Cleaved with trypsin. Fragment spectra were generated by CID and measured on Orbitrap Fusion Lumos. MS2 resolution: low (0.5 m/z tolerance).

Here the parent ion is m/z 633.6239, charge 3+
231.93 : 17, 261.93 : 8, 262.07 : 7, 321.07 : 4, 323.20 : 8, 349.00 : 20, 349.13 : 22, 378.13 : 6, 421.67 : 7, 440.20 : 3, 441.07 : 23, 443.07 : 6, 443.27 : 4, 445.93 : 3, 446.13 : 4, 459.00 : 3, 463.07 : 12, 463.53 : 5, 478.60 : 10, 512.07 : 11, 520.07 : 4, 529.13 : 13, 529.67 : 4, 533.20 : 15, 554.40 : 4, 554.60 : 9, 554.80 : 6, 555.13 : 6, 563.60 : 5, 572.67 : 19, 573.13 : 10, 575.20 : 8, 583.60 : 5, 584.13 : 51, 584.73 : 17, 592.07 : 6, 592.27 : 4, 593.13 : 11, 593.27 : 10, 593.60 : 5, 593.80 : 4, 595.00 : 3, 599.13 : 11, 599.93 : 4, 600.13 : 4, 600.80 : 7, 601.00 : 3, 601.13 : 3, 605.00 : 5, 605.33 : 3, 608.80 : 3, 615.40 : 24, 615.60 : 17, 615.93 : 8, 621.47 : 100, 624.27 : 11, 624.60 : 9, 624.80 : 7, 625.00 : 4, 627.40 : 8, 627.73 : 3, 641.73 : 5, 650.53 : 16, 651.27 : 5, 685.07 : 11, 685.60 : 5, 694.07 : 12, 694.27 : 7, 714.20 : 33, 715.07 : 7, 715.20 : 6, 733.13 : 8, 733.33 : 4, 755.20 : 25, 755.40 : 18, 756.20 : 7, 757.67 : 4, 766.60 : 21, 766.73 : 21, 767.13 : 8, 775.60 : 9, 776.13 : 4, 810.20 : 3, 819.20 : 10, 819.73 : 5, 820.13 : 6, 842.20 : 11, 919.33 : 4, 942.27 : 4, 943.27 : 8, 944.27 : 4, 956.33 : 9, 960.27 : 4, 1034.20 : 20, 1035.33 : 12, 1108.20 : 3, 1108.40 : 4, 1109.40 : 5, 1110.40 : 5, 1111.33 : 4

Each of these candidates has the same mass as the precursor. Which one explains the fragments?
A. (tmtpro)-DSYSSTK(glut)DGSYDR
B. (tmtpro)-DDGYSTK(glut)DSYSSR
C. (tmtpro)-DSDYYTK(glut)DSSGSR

(tmtpro)-DDGYSTK(glut)DSYSSR, choice B. Tally of matched b and y ions: 3 for A, 18 for B and 2 for C.

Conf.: 90%
Annotated peaks:
261.93  y2
349.13  y3
512.07  y4
599.13  y5
714.20  y6
956.33  y7
478.60  y7++
529.13  y8++
572.67  y9++
592.07  b3
755.20  b4
842.20  b5
943.27  b6
593.13  b7++
650.53  b8++
694.07  b9++
775.60  b10++
819.20  b11++
463.07  b6-H2O++
584.13  b7-H2O++
766.73  b10-H2O++
715.07  y6 iso1
944.27  b6 iso1